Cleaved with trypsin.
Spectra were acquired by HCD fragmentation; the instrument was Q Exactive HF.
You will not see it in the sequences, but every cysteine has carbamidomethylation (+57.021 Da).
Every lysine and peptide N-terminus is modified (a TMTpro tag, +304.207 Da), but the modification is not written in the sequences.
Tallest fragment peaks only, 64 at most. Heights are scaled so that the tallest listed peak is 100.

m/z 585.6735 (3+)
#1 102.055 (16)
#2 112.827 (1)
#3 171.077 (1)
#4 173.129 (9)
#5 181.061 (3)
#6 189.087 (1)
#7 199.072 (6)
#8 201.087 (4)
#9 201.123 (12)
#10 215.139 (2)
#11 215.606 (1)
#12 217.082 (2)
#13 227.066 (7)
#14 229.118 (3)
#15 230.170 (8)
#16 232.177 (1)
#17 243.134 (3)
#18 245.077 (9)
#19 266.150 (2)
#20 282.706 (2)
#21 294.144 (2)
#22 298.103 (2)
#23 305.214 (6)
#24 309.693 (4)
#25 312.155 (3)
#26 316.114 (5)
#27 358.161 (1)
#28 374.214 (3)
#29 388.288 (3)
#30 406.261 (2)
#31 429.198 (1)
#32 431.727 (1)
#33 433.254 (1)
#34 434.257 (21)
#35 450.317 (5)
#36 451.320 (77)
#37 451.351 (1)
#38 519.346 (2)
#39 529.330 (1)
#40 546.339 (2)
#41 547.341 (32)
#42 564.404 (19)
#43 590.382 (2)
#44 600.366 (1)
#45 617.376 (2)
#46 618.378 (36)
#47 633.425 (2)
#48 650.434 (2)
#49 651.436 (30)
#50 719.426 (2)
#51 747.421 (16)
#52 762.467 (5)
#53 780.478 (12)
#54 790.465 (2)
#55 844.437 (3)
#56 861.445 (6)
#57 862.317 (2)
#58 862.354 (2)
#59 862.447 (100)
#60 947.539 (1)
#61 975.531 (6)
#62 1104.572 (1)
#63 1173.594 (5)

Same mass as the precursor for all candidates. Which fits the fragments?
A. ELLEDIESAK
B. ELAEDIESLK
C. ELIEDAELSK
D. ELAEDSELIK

B, that is, ELAEDIESLK.

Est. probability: 99%
Annotated peaks: b5+ (862.447); y1+ (451.320); b3+ (618.378); b2+ (547.341); y3+ (651.436); b1+ (434.257); y2+ (564.404); immonium E (102.055); b4+ (747.421); y4+ (780.478); internal-SL (201.123); internal-ED (245.077); internal-SL-CO (173.129); internal-ED-H2O (227.066); b6+ (975.531); whole tag (305.214); internal-ES-H2O (199.072); internal-AED (316.114); y4-H2O+ (762.467); b8-H2O+ (1173.594); internal-AE (201.087); internal-IE (243.134); b5-H2O+ (844.437); internal-DI (229.118); internal-ES (217.082); y3-H2O+ (633.425); a2+ (519.346); a4+ (719.426); a1+ (406.261); internal-IE-CO (215.139); internal-AED-H2O (298.103); a3+ (590.382); y2++ (282.706); internal-ES-CO (189.087); internal-LAED (429.198); a6+ (947.539); b3-H2O+ (600.366); b7+ (1104.572); b2-H2O+ (529.330); internal-EDI (358.161)